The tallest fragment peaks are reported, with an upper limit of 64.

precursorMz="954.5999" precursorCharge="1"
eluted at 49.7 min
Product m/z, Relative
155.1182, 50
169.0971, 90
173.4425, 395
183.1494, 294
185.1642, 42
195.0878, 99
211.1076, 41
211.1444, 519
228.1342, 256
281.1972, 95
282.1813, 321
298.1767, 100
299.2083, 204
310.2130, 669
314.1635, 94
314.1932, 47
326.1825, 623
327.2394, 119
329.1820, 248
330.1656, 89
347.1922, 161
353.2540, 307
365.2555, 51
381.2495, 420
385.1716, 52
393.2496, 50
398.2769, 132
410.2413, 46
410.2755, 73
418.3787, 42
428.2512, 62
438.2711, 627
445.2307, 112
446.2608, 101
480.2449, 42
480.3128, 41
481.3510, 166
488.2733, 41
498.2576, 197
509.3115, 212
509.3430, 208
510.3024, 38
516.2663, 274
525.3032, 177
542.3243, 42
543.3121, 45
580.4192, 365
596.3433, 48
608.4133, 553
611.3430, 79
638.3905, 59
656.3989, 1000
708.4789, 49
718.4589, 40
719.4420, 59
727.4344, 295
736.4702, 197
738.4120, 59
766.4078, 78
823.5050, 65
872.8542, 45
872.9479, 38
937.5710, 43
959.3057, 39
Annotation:
282.1813 → internal APL
299.2083 → b3
310.2130 → internal PLV
329.1820 → y3-H2O
347.1922 → y3
381.2495 → internal VAPL
428.2512 → y4-H2O
438.2711 → internal PLVQ
446.2608 → y4
481.3510 → a5
509.3430 → b5
525.3032 → internal PLVQS
542.3243 → y5-NH3
580.4192 → a6
608.4133 → b6
638.3905 → y6-H2O
656.3989 → y6
708.4789 → a7
718.4589 → b7-H2O
719.4420 → b7-NH3
727.4344 → y7
736.4702 → b7
823.5050 → b8
937.5710 → parent-NH3
Proposed peptide: KVAPLVQSL 0.99
Modified residues: none; Formula: C44H79N11O12; Precursor error: +1.7 ppm; Explained intensity: 55%; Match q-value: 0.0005; From protein: Acyl-CoA (8-3)-desaturase (FADS1, O60427); Species: Homo sapiens; Measured neutral mass: 953.593 Da; Residues whose order the peaks leave open: K1-V2, P4-L5
Probably co-isolated: TTIEAIHGL (1+), giving y3 326.1825, b4 445.2307, y5 510.3024, b5 516.2663, b7 766.4078

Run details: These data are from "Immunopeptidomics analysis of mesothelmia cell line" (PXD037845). Source species: Homo sapiens. Measurement was carried out with no protease digestion. Instrument | Orbitrap Fusion.